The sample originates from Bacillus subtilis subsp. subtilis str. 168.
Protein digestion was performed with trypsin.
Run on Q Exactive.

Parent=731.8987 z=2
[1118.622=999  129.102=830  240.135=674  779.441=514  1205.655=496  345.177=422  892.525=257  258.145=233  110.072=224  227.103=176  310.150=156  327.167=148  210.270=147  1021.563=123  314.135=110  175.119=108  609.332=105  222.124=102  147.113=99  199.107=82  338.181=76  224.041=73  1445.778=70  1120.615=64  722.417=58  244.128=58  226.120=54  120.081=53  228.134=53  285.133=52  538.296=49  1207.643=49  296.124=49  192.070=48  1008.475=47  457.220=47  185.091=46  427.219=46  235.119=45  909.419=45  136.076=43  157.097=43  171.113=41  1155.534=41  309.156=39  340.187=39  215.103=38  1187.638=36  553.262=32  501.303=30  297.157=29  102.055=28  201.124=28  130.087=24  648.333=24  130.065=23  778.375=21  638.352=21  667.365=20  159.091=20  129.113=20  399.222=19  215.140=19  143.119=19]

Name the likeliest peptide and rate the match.
EKSPEIGLATVYR, 99%

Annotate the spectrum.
{"a1": 102.06, "imm R": 129.11, "imm Y": 136.08, "int. IG-CO": 143.12, "int. SP-CO": 157.10, "int. IG": 171.11, "y1": 175.12, "int. SP": 185.09, "int. PE-CO": 199.11, "int. TV": 201.12, "int. PE": 227.10, "b2-H2O": 240.14, "b2": 258.15, "int. SPE-H2O": 296.12, "int. SPE": 314.14, "b3-H2O": 327.17, "y2": 338.18, "int. PEI": 340.19, "b3": 345.18, "int. SPEI": 427.22, "y4": 538.30, "b5-H2O": 553.26, "y5": 609.33, "y6": 722.42, "y7": 779.44, "y8": 892.53, "y9": 1021.56, "y10": 1118.62, "y11-H2O": 1187.64, "y11": 1205.66}